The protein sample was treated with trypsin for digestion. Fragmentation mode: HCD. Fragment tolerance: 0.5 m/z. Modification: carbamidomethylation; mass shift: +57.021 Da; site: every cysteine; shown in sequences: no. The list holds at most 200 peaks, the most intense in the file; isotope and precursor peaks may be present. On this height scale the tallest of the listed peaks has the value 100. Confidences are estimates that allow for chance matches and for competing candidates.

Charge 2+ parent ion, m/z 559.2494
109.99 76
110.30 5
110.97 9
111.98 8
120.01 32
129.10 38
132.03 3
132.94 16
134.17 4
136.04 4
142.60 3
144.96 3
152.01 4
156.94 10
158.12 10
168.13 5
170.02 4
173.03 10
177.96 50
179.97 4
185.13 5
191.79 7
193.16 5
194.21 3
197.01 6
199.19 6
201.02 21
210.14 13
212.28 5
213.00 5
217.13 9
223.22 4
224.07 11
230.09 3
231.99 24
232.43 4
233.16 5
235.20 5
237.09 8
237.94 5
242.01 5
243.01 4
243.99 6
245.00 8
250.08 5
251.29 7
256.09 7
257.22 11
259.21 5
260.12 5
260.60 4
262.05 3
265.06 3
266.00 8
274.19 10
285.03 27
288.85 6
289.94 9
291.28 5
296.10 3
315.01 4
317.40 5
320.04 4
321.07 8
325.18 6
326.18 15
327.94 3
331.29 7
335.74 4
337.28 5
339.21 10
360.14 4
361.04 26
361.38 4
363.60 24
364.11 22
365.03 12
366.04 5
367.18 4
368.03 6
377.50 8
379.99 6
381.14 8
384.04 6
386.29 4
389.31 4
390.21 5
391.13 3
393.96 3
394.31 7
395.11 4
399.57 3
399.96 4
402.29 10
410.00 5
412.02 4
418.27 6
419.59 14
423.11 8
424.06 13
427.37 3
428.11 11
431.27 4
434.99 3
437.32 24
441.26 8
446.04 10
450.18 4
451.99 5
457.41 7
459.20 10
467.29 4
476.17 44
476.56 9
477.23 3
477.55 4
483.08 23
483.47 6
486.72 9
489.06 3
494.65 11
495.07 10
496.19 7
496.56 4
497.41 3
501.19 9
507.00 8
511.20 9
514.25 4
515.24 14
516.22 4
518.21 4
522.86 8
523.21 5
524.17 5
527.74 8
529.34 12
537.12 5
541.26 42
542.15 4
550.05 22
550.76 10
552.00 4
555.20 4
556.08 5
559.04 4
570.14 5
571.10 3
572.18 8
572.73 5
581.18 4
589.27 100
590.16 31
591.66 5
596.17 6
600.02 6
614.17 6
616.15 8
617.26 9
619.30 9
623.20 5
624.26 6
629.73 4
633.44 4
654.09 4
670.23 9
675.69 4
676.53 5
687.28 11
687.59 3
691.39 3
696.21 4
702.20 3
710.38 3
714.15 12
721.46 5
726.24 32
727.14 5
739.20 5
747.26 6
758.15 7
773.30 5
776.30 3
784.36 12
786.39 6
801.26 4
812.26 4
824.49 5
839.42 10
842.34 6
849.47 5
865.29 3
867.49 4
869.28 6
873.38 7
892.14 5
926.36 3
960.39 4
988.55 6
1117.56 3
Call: EDFHLDEGR 0.99
PTMs: none
Error: +0.6 ppm
Explained intensity: 27%
Backbone bonds with an ion: 7 of 8
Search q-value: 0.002
Neutral mass: 1116.484 Da
Termini: one end was not made by the enzyme
Interpreted peaks:
y2 +GR: 231.99
y3 +E: 361.04
y4 +D: 476.17
y5 +L: 589.27
y6 +H: 726.24
y6(2+): 363.60
y7(2+) +F: 437.32
y8(2+) +D: 494.65
b2 +ED: 245.00
y1-H2O: 156.94
b6-H2O: 739.20
precursor-H2O(2+): 550.05
H immonium: 109.99
F immonium: 120.01
y5 iso1: 590.16
y6 iso1: 727.14